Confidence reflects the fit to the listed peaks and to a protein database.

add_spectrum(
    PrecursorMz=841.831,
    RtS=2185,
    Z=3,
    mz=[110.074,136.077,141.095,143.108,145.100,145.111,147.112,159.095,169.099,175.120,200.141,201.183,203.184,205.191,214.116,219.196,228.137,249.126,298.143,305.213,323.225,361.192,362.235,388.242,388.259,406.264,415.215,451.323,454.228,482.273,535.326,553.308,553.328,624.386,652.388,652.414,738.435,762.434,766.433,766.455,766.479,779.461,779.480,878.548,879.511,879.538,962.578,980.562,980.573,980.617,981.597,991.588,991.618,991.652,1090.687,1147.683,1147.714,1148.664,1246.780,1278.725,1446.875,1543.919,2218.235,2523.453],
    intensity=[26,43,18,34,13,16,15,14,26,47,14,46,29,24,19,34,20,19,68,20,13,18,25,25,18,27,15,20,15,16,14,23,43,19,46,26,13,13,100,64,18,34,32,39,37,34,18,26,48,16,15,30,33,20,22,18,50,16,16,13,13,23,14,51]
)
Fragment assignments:
* 175.120 = y1
* 779.461 = y4
* 878.548 = y5
* 991.618 = y6
* 1090.687 = y7
* 1147.714 = y8
* 1246.780 = y9
* 1446.875 = y11
* 1543.919 = y12
* 879.538 = y14++
* 406.264 = b1
* 553.328 = b2
* 652.388 = b3
* 766.433 = b4
* 879.511 = b5
* 980.573 = b6
* 1148.664 = b8
* 762.434 = y4-NH3
* 535.326 = b2-H2O
* 962.578 = b6-H2O
* 454.228 = internal PAEVG
* 305.213 = intact tag
Peptide candidates:
- [iTRAQ8plex]-TFVNITPAEVGVLVGK[iTRAQ8plex]DR: confident, 99%
Share of listed intensity explained: 41%; Cleavages seen: 15 of 17; Source protein: Profilin (PFN1, A0ABI7ZTY4); Protein's organism: Felis catus

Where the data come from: The sample derives from Felis catus. The sample: time: 7 days post-infection. Cleaved with trypsin. Spectra were acquired on TripleTOF 5600.